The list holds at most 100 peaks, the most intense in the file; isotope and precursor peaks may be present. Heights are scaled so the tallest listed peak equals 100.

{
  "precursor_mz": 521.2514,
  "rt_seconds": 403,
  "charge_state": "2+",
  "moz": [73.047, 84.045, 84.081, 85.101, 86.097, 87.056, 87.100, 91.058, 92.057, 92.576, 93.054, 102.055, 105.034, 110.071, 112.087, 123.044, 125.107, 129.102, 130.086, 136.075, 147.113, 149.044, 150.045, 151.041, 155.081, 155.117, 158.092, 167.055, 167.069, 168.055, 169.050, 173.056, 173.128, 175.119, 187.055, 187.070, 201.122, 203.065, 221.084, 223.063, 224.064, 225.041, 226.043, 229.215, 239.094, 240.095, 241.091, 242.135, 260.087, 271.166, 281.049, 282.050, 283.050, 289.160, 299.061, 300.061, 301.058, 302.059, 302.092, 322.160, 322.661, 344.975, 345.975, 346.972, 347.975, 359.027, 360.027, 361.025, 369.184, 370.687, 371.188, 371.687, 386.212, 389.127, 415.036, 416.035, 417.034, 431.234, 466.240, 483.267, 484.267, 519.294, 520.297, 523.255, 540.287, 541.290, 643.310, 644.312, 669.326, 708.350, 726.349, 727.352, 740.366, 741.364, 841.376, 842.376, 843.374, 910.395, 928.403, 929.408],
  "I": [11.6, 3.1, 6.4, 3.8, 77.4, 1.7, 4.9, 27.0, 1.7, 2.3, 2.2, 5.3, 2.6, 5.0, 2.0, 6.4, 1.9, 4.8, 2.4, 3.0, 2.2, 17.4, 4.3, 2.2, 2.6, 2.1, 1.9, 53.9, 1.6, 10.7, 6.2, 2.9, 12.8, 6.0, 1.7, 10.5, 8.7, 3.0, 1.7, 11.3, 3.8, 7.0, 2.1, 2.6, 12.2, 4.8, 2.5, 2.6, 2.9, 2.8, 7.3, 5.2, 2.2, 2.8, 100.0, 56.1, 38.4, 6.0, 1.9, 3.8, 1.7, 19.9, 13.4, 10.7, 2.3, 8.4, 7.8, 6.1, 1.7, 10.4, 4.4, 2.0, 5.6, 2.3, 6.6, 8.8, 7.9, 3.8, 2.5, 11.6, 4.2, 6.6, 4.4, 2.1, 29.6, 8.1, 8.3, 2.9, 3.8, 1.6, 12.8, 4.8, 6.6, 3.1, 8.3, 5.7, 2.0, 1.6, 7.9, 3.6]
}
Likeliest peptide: LSDGEGPPGGR (99%)
Modifications: none; Molecular formula: C42H68N14O17; Monoisotopic mass: 1040.4887 Da; Share of listed intensity explained: 29%; Source protein: Synaptic vesicle glycoprotein 2A (SV2A, Q7L0J3); Position in protein: 126-136; Species: Homo sapiens; Neutral mass: 1040.488 Da; Specificity: one end was not made by the enzyme; Order taken from the database: none
Peak labels: Imm-L/I (86.097) | y6 (540.287) | y8 (726.349) | a2 (173.128) | y5 (483.267) | b2 (201.122) | y9 (841.376) | y6 M+1 (541.290) | y10 (928.403) | y1 (175.119) | y9 M+1 (842.376) | y4 (386.212) | Imm-E (102.055) | Imm-L/I M+1 (87.100) | y8 M+1 (727.352) | y5 M+1 (484.267) | y7 (669.326) | y10 M+1 (929.408) | Imm-E-H2O (84.045) | internal-SDG (260.087) | y3 (289.160) | y5(2+) (242.135) | y5-NH3 (466.240) | internal-SDGE (389.127) | y6-NH3 (523.255) | y9 M+2 (843.374) | Imm-R-NH3 (112.087) | y1-NH3 (158.092) | y4-NH3 (369.184) | y10-H2O (910.395)

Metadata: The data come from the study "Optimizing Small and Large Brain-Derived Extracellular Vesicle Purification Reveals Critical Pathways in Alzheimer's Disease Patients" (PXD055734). Source organism: Homo sapiens. Recorded for this sample: material: brain-derived extracellular vesicles (prefrontal cortex, post-mortem); clinical group: non-demented control; extract: enriched-small extracellular vesicles; brain dissociation enzyme: collagenase. Protease used: trypsin. Tandem mass spectra were obtained on Q Exactive by means of HCD fragmentation.